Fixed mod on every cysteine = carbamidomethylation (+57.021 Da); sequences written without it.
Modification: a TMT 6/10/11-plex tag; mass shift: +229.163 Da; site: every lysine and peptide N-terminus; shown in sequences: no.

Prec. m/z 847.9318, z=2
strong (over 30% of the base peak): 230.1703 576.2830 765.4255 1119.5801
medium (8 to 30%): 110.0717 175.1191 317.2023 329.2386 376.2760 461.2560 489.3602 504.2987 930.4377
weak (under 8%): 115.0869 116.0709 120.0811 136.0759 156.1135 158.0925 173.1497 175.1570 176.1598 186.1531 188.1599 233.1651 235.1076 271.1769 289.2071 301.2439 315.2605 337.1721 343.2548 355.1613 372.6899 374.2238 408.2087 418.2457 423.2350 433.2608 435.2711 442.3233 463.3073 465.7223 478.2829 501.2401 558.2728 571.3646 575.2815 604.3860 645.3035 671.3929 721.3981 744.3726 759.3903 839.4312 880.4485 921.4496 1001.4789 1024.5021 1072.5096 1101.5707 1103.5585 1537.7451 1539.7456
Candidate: SGSDPAADAATSFLR (prob. 99%)
Modifications: only the fixed ones
Chemical formula: C69[13C]4H116N19[15N]O26
Monoisotopic mass: 1693.8474 Da
Mass error: +1.0 ppm
Explained intensity: 65%
Cleavages seen: 11 of 14
Stretches of unproven order: P5-A6, T11-S12, F13-L14
Peaks accounted for: 120.0811 (immonium F) | 158.0925 (y1-NH3) | 175.1191 (y1) | 230.1703 (cleaved tag) | 235.1076 (int SF) | 271.1769 (y2-NH3) | 289.2071 (a1) | 317.2023 (b1) | 355.1613 (int DPAA) | 374.2238 (b2) | 418.2457 (y3-NH3) | 433.2608 (a3) | 435.2711 (y3) | 461.2560 (b3) | 558.2728 (b4-H2O) | 576.2830 (b4) | 744.3726 (b6) | 765.4255 (y7) | 880.4485 (y8) | 930.4377 (b8) | 1001.4789 (b9) | 1072.5096 (b10) | 1101.5707 (y11-H2O) | 1119.5801 (y11)

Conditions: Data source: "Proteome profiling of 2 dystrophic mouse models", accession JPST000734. The biological source of the sample is Mus musculus. The sample: strain: C57BL/6 background; material: tibialis anterior muscle; health: mixed: healthy and Duchenne muscular dystrophy models; time: 80 weeks of age; multiplexed genotypes: wild type, mdx, mdx52 (3 mice each); fraction: IEF fraction 20. The peptides result from digestion with trypsin. Instrument: Q Exactive, HCD.